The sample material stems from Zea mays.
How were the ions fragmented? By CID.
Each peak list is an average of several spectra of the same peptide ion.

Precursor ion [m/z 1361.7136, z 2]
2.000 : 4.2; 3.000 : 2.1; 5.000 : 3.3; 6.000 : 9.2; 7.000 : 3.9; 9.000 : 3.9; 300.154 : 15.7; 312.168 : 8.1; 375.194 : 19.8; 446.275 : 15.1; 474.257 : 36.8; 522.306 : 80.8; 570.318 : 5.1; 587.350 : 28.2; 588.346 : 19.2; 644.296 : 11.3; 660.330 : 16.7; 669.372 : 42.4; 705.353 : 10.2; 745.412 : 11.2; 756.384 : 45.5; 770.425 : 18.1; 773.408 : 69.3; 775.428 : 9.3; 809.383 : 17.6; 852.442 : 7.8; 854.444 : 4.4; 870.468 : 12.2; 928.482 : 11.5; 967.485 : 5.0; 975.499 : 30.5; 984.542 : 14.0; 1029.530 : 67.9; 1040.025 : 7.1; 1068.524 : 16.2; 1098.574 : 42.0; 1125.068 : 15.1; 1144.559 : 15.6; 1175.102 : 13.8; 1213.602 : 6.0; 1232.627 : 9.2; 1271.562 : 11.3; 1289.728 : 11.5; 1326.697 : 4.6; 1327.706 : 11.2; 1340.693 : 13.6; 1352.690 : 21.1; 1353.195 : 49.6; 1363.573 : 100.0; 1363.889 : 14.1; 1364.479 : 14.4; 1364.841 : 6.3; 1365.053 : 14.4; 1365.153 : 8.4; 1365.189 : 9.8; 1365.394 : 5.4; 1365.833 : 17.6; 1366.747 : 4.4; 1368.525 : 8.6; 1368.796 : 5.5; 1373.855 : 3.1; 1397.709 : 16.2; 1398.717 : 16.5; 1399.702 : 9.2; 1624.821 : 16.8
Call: IFNVLGEPIDNLGPVDTSATFPIHR (99%)
Mods: none; From protein: ATP synthase subunit beta, chloroplastic (atpB, P00827); Protein positions: 110-134; Taxon: Zea mays; Residues the ladder does not order: I1-N3, I9-D10, N11-L12, P14-V15, S18-A19, P22-I23, H24-R25
Peak assignments: 300.15 LGE internal; 312.17 y(2); 375.19 b(3); 446.28 a(4); 474.26 b(4); 522.31 y(4); 570.32 b(5)-NH3; 587.35 b(5); 588.35 b(5) M+1; 669.37 y(5); 745.41 a(7); 756.38 b(7)-NH3; 770.43 y(6); 773.41 b(7); 852.44 b(8)-H2O; 870.47 b(8); 928.48 y(8); 975.50 y(18)²⁺; 1029.53 y(9); 1040.03 y(19)²⁺; 1068.52 y(20)²⁺; 1098.57 b(10); 1125.07 y(21)²⁺; 1144.56 y(10); 1340.69 y(12); 1352.69 parent-H2O²⁺; 1353.20 parent-NH3²⁺; 1397.71 y(13); 1398.72 y(13) M+1; 1399.70 y(13) M+2; 1624.82 y(15)